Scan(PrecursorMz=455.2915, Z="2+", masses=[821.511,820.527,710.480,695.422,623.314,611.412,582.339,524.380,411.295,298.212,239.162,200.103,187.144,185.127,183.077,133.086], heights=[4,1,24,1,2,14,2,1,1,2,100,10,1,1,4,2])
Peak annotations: 183.077 (b_2-NH3) | 185.127 (y_1) | 200.103 (b_2) | 298.212 (y_2) | 411.295 (y_3) | 524.380 (y_4) | 611.412 (y_5) | 710.480 (y_6) | 820.527 (y_7-H2O) | 821.511 (y_7-NH3)
Proposed sequence: AQVSLLIR[+10.0083]
P(correct): 0.99
Modified residues: a heavy SILAC label on R8 | Molecular formula: C34[13C]6H74N8[15N]4O11 | Error: +0.2 ppm | Cleavages seen: 6 of 7 | From protein: Prohibitin-2 (PHB2, Q99623) | Protein positions: 158-165 | Observed mass: 908.568 Da | Order not fixed by the main ion series: A1-Q2

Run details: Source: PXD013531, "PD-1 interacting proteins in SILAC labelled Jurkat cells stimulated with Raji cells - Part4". In terms of species, the sample is from Homo sapiens. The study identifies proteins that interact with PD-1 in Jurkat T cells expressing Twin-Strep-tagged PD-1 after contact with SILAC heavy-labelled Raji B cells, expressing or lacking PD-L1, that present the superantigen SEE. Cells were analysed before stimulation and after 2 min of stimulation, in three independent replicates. Recorded for this sample: strain: Jurkat T cells with heavy-labelled Raji B cells; material: PD-1-OST affinity-purified complexes from cell lysate; extract: Strep-Tactin affinity purification. Proteins were digested with trypsin. The peptides were measured on Orbitrap Fusion Lumos. Charge deconvolution was applied to those fragments whose charge was readable.